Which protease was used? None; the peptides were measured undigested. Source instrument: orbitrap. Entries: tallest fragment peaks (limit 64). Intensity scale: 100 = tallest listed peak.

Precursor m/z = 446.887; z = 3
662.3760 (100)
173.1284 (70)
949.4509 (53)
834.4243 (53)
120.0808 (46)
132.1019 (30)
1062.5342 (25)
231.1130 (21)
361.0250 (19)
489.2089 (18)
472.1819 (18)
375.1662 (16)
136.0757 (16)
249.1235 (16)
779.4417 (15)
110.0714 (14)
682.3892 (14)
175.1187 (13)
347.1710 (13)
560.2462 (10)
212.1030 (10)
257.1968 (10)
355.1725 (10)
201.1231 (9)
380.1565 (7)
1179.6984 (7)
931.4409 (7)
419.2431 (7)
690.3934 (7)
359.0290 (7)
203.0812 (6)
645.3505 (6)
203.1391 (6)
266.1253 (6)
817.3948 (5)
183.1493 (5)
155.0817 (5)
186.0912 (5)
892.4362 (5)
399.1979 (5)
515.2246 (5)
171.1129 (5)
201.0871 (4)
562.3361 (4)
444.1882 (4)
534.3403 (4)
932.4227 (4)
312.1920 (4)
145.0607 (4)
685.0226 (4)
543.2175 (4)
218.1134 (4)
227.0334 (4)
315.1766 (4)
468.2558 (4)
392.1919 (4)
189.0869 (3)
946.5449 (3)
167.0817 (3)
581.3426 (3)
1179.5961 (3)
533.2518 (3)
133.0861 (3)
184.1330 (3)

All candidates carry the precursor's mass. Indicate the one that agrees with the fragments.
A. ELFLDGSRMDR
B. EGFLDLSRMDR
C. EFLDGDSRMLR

(C)
Ion matches (b and y): 2 for A, 2 for B and 6 for C.

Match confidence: 99%
Labelled peaks: {"y5": 662.3760, "y8": 949.4509, "y7": 834.4243, "imm F": 120.0808, "y9": 1062.5342, "a2": 249.1235, "y1": 175.1187, "y8-H2O": 931.4409, "y3": 419.2431, "y5-NH3": 645.3505, "y7-NH3": 817.3948, "y8-NH3": 932.4227}